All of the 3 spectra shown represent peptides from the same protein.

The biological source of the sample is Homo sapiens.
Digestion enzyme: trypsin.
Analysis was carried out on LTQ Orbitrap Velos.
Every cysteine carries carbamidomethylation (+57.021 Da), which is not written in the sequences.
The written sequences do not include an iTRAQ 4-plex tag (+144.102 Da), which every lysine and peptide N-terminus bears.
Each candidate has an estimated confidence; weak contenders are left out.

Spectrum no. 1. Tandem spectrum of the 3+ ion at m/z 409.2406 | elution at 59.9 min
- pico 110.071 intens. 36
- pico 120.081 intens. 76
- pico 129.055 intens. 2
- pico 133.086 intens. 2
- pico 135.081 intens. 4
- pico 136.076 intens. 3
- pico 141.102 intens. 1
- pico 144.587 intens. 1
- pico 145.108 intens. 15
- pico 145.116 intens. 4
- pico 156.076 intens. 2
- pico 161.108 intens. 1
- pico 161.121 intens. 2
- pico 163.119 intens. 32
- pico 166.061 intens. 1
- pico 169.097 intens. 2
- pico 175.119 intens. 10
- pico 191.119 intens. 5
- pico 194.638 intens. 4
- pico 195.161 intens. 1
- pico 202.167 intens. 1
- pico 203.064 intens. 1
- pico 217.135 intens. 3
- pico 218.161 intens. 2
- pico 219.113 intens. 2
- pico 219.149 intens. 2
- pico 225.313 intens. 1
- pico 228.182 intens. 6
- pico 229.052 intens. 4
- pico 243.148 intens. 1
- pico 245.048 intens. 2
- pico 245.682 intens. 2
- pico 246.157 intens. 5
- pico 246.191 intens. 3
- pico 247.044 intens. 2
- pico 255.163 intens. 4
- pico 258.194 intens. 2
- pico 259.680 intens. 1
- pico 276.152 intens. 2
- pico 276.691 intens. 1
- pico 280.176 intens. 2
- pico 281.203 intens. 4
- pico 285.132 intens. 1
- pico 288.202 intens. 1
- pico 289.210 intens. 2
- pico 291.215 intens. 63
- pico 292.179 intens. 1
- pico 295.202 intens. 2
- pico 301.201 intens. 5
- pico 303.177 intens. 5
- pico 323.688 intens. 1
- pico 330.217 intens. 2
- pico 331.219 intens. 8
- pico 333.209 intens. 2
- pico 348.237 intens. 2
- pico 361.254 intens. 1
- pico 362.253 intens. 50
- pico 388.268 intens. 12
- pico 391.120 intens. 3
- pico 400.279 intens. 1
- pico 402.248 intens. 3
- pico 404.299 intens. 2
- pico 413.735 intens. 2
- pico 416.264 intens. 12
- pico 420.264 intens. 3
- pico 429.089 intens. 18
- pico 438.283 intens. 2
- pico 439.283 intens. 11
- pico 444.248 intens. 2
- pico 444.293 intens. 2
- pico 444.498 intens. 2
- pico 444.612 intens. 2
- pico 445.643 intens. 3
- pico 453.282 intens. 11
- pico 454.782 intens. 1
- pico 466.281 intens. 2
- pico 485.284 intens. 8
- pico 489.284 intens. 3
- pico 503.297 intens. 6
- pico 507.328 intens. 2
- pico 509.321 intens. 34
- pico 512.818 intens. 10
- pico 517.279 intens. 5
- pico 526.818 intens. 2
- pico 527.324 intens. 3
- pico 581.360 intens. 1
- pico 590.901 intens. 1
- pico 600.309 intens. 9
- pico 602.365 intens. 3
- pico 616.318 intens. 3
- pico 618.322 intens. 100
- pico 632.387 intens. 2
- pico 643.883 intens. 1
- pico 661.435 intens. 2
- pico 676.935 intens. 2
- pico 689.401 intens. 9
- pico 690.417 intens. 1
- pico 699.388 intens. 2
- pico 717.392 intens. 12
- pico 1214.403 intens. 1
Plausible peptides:
  TGISDVFAK: very high
Fragment ions:
| m/z | ion |
|---|---|
| 120.081 | imm(F) |
| 145.108 | cleaved tag |
| 191.119 | int. FA-CO |
| 203.064 | int. SD |
| 218.161 | a1 |
| 219.113 | int. FA |
| 246.157 | b1 |
| 255.163 | y3++ |
| 291.215 | y1 |
| 303.177 | b2 |
| 362.253 | y2 |
| 388.268 | a3 |
| 416.264 | b3 |
| 485.284 | b4-H2O |
| 503.297 | b4 |
| 509.321 | y3 |
| 600.309 | b5-H2O |
| 618.322 | b5 |
| 689.401 | a6 |
| 699.388 | b6-H2O |
| 717.392 | b6 |

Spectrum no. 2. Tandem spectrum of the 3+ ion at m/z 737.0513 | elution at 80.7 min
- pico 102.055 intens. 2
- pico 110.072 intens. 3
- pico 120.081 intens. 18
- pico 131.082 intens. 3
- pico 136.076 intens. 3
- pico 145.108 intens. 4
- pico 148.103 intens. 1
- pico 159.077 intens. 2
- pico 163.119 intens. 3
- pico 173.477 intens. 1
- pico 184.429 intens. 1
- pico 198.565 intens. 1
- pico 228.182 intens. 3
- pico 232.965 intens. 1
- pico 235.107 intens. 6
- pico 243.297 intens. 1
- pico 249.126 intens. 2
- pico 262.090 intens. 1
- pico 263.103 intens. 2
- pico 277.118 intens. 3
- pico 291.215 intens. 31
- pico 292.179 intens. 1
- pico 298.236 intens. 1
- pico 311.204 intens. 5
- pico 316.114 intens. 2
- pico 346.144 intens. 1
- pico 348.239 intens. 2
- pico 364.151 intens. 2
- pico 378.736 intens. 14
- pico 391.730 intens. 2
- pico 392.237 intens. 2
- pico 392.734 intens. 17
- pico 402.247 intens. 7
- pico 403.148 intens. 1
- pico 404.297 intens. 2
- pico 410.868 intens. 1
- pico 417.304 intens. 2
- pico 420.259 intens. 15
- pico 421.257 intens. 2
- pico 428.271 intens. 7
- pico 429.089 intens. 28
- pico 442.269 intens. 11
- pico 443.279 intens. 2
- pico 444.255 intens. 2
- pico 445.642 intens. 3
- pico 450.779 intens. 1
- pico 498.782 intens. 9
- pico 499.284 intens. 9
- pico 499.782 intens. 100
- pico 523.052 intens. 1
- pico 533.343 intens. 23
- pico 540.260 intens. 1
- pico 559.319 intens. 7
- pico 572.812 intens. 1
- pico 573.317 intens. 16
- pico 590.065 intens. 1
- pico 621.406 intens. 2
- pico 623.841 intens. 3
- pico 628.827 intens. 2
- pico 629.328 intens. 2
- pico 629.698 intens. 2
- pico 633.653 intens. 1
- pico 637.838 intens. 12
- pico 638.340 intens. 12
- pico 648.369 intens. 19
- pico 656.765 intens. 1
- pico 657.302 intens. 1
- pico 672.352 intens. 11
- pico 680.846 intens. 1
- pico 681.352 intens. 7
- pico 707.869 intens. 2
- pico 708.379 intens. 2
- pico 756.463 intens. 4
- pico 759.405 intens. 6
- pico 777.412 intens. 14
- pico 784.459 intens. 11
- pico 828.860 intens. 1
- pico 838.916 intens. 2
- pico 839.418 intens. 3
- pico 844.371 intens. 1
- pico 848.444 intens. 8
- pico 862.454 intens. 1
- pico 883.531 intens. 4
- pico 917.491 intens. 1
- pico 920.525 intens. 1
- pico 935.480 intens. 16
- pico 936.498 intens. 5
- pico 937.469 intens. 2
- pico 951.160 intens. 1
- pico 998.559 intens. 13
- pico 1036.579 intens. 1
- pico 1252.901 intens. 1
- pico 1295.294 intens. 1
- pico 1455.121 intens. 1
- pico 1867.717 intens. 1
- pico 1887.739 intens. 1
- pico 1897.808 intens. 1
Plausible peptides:
  KFGYVDFESAEDLEK: very high
Fragment ions:
| m/z | ion |
|---|---|
| 102.055 | imm(E) |
| 120.081 | imm(F) |
| 131.082 | int. SA-CO |
| 136.076 | imm(Y) |
| 145.108 | cleaved tag |
| 159.077 | int. SA |
| 235.107 | int. DF-CO |
| 249.126 | int. FE-CO |
| 263.103 | int. DF |
| 277.118 | int. FE |
| 291.215 | y1 |
| 311.204 | b3++ |
| 316.114 | int. AED |
| 346.144 | int. FES-H2O |
| 364.151 | int. FES |
| 392.734 | b4++ |
| 402.247 | y2-H2O |
| 403.148 | int. SAED |
| 417.304 | b1 |
| 420.259 | y2 |
| 421.257 | y2 13C |
| 442.269 | b5++ |
| 499.782 | b6++ |
| 533.343 | y3 |
| 573.317 | b7++ |
| 628.827 | b8-H2O++ |
| 629.328 | b8-NH3++ |
| 637.838 | b8++ |
| 638.340 | b8++ 13C |
| 648.369 | y4 |
| 672.352 | b9-H2O++ |
| 681.352 | b9++ |
| 707.869 | b10-H2O++ |
| 708.379 | b10-H2O++ 13C |
| 756.463 | a4 |
| 759.405 | y5-H2O |
| 777.412 | y5 |
| 784.459 | b4 |
| 838.916 | b12++ |
| 839.418 | b12++ 13C |
| 848.444 | y6 |
| 883.531 | b5 |
| 935.480 | y7 |
| 936.498 | y7 13C |
| 998.559 | b6 |

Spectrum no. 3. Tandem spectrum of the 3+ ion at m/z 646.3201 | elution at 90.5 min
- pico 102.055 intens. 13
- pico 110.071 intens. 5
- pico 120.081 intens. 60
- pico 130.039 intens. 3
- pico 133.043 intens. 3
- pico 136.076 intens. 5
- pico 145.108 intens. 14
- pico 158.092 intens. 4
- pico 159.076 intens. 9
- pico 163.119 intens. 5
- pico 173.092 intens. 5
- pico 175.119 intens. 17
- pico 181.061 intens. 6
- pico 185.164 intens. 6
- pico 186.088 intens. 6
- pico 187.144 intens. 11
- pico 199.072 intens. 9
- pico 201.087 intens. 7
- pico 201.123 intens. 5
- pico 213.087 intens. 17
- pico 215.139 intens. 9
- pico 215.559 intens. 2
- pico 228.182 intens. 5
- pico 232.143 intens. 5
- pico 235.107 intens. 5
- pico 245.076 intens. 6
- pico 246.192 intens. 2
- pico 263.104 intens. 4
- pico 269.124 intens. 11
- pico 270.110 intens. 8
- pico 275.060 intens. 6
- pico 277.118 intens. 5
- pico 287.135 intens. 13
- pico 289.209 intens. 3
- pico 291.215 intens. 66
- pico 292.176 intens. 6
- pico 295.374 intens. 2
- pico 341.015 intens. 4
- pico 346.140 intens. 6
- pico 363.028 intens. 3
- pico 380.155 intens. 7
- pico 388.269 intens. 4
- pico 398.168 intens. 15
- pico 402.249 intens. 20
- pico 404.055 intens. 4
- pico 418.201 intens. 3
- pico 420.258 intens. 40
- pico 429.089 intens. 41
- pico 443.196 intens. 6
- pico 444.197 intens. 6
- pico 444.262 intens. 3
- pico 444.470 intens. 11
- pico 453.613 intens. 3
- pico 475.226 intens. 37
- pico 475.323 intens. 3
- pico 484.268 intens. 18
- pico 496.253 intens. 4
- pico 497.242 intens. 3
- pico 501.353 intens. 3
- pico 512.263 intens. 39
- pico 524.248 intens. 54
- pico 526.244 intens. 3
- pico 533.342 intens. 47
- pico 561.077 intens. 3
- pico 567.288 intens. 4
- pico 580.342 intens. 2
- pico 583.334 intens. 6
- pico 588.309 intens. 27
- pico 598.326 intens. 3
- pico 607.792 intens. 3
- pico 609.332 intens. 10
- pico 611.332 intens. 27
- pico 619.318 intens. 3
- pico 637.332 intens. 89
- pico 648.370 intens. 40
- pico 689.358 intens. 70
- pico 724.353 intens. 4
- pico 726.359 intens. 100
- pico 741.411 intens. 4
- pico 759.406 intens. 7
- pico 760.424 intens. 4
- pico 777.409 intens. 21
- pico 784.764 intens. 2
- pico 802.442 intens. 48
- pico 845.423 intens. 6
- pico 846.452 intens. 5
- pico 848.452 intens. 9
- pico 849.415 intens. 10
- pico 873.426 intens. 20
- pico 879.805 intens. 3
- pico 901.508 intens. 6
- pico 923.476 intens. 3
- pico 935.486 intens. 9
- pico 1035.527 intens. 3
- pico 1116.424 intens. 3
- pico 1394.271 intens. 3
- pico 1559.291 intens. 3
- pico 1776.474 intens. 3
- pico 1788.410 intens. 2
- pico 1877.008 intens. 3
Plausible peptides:
  FGYVDFESAEDLEK: very high
Fragment ions:
| m/z | ion |
|---|---|
| 102.055 | imm(E) |
| 120.081 | imm(F) |
| 136.076 | imm(Y) |
| 145.108 | cleaved tag |
| 159.076 | int. SA |
| 173.092 | int. AE-CO |
| 201.087 | int. AE |
| 235.107 | int. DF-CO |
| 245.076 | int. ED |
| 263.104 | int. DF |
| 277.118 | int. FE |
| 291.215 | y1 |
| 292.176 | b1 |
| 402.249 | y2-H2O |
| 420.258 | y2 |
| 484.268 | a3 |
| 512.263 | b3 |
| 524.248 | y8-NH3++ |
| 533.342 | y3 |
| 583.334 | a4 |
| 611.332 | b4 |
| 648.370 | y4 |
| 726.359 | b5 |
| 759.406 | y5-H2O |
| 777.409 | y5 |
| 845.423 | a6 |
| 848.452 | y6 |
| 873.426 | b6 |
| 935.486 | y7 |

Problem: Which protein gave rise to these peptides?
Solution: Nucleolin (NCL, P19338).

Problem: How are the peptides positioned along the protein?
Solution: TGISDVFAK (325-333), KFGYVDFESAEDLEK (348-362), FGYVDFESAEDLEK (349-362).

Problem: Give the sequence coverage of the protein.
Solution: Covered: 24 of 710 residues = 3%.